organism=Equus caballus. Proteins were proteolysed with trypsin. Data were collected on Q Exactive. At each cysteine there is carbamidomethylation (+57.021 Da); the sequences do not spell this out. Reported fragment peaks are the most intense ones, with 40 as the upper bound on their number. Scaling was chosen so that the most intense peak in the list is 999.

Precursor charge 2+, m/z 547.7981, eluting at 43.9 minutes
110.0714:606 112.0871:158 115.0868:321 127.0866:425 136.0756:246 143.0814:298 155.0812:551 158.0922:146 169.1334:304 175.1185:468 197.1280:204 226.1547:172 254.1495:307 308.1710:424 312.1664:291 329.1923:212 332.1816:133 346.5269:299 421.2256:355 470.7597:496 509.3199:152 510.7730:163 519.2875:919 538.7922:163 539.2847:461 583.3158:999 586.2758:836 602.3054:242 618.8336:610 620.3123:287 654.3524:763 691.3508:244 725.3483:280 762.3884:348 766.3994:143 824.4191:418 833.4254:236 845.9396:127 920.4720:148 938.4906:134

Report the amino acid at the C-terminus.
Arginine (R)

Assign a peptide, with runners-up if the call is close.
GPVVRPCPGR (firm)

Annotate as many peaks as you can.
112.0871	imm(R-NH3)
127.0866	a2
155.0812	b2
158.0922	y1-NH3
169.1334	PV-CO internal
175.1185	y1
197.1280	PV internal
226.1547	a3
254.1495	b3
312.1664	y3-NH3
329.1923	y3
421.2256	y7++
470.7597	y8++
509.3199	b5
510.7730	y9-NH3++
519.2875	y9++
538.7922	prec-H2O++
539.2847	prec-NH3++
586.2758	y5
725.3483	y6-NH3
766.3994	b7
824.4191	y7-NH3
920.4720	b9

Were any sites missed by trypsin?
Zero.

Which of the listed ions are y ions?
y1, y3, y5, y7, y8 and y9.

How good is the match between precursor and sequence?
The mass error is +0.2 ppm, as the calculated m/z is 547.7980.